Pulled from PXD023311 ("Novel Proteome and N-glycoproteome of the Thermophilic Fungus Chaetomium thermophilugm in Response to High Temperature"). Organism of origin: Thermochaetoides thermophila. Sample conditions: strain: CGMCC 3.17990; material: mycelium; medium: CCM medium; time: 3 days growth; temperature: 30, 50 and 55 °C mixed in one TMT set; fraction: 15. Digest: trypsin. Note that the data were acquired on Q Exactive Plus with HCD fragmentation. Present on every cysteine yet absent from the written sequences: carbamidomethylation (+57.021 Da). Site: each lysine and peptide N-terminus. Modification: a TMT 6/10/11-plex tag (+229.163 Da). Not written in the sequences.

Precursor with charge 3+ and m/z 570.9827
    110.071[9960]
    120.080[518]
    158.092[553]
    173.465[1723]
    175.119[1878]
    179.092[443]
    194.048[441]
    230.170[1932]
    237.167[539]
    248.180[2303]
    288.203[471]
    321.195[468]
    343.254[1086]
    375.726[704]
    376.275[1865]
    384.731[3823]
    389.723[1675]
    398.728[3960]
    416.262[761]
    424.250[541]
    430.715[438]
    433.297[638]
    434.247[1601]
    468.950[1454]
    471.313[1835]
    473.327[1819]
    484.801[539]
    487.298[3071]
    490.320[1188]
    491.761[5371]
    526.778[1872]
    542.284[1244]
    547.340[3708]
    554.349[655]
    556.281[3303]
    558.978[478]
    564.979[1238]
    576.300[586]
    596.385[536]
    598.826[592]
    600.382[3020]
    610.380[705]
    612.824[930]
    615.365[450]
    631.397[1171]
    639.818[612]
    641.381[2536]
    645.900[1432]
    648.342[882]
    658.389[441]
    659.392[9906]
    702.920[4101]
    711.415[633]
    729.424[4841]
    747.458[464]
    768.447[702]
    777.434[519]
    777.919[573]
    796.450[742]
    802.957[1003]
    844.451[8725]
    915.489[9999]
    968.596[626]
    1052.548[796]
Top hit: LQTSHADEIAQLR 99%
Modified residues: only the fixed ones | Molecular formula: C70[13C]4H124N21[15N]O24 | Precursor mass error: -0.0 ppm | Matched intensity: 69% | Bond coverage: 11 of 12 | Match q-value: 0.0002 | Protein match: GRIP domain-containing protein (CTHT_0013580, G0S1H1)
Annotated peaks: y1 = 175.119, y2 = 288.203, y3 = 416.262, y4 = 487.298, y5 = 600.382, y6 = 729.424, y7 = 844.451, y8 = 915.489, y9 = 1052.548, y9++ = 526.778, b1 = 343.254, b2 = 471.313, b4 = 659.392, b5 = 796.450, b5++ = 398.728, b6++ = 434.247, b7++ = 491.761, b8++ = 556.281, b9++ = 612.824, b10++ = 648.342, y1-NH3 = 158.092, y6-H2O = 711.415, b3-H2O = 554.349, b4-H2O = 641.381, b5-H2O++ = 389.723, a4 = 631.397, precursor-H2O+++ = 564.979, H immonium = 110.071, whole tag = 230.170